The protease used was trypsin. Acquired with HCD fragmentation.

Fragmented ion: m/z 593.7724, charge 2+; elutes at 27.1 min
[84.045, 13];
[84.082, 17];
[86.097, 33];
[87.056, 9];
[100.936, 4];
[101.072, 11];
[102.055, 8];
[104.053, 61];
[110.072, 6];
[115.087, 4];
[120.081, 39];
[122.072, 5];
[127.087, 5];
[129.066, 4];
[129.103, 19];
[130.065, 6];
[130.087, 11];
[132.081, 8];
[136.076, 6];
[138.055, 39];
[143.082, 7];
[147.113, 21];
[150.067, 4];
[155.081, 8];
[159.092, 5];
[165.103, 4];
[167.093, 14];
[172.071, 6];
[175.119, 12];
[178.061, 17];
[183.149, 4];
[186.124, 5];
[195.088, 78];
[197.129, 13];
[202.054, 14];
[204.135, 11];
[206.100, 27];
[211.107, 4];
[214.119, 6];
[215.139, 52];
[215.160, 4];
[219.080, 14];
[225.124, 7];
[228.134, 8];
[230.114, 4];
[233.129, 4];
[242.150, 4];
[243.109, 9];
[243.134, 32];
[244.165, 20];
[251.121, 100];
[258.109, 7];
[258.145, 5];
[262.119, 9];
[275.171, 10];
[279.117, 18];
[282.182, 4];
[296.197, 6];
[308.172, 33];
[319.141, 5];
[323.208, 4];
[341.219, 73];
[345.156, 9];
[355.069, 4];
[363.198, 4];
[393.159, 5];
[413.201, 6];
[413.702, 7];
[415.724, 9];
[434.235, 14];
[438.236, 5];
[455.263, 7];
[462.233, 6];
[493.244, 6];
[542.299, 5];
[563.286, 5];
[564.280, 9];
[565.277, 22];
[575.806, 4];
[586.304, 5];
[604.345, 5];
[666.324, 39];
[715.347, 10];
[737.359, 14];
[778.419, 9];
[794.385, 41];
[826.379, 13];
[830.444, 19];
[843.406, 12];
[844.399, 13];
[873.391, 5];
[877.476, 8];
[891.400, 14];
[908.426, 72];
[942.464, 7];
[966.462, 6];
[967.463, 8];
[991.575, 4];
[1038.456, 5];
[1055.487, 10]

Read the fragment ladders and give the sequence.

The precursor ion (m/z 593.7724, charge 2+) has a neutral mass of 1185.530 Da.

y-ion ladder, read starting at the C-terminus, from H2O plus a proton (19.018):
y1 175.119: +156.101 = R
y3 363.198: +188.079 = possibly G + M, or S + T
y4 434.235: +71.037 = A
y5 565.277: +131.042 = M
y6 666.324: +101.047 = T
y7 737.359: +71.035 = A
y8 794.385: +57.026 = G
y9 908.426: +114.041 = N
y10 1055.487: +147.061 = F
Spacing between the final y ion and MH+: 131.05 = M

The b-ion series, read from the N-terminus, with a start of 1.007 (one proton):
b2 279.117: +278.110 = possibly D + Y, or F + M
b3 393.159: +114.042 = N

These singly charged ions give only part of the sequence: MFNGATMA(188.079 Da)R.

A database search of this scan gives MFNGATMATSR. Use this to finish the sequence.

TS accounts for the 188.079 gap (calc. 188.080).
Its calculated mass is 1185.527 Da, and the precursor gives 1185.530.

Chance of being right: 0.99
Assigned peaks:
87.056,imm(N)
104.053,imm(M)
120.081,imm(F)
175.119,y1
230.114,internal GAT
243.109,internal NGA
251.121,a2
279.117,b2
319.141,internal FNG
363.198,y3
393.159,b3
434.235,y4
565.277,y5
666.324,y6
737.359,y7
794.385,y8
891.400,y9-NH3
908.426,y9
1038.456,y10-NH3
1055.487,y10
Apparently also in the isolation window: ELVQEMNPPK [z=2] - y1 147.113, b2 243.134, y2 244.165, y3 341.219, y4 455.263, y5 586.304, y6 715.347, y7 843.406